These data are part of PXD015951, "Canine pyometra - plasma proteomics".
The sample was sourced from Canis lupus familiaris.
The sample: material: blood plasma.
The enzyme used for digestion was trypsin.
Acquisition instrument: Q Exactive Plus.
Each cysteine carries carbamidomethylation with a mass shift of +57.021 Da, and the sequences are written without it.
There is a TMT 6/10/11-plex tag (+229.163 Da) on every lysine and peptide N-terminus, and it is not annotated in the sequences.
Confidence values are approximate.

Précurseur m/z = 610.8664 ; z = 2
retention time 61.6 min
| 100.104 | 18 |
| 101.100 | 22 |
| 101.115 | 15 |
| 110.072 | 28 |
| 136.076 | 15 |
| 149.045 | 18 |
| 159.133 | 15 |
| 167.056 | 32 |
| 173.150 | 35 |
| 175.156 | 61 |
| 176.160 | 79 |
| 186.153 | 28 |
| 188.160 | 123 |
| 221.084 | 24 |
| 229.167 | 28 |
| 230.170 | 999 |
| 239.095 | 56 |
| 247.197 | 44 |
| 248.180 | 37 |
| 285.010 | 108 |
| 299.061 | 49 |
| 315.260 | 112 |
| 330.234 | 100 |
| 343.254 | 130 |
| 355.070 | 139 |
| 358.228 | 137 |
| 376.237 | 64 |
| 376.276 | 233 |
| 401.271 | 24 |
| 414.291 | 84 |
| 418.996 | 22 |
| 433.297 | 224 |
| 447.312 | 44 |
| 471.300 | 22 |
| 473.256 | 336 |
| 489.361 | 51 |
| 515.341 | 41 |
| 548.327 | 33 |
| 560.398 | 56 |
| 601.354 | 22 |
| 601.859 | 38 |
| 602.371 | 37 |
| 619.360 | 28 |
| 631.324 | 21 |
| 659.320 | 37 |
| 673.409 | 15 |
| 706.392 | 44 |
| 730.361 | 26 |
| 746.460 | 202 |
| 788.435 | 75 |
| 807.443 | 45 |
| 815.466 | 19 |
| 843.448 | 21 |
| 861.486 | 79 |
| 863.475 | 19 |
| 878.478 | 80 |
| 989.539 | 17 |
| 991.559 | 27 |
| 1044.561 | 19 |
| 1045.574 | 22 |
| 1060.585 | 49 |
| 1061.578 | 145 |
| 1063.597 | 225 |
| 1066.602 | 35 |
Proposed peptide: IATSADGK
Estimated probability: 0.99
Modifications: only the fixed ones
Molecular formula: C47[13C]8H95N11[15N]2O17
Mass error: +0.4 ppm
Explained intensity: 44%
Measured neutral mass: 1219.718 Da
Termini: one end was not made by the enzyme
Order taken from the database: none
Peaks accounted for: cleaved tag (230.17); y1 (376.28); y2 (433.30); b1 (343.25); a1 (315.26); b2 (414.29); y7 (878.48); b6 (788.44); y6 (807.44); y5 (706.39); b3 (515.34); prec-H2O++ (601.86); b4 (602.37); y3 (548.33); y4 (619.36); y4-H2O (601.35); b5 (673.41)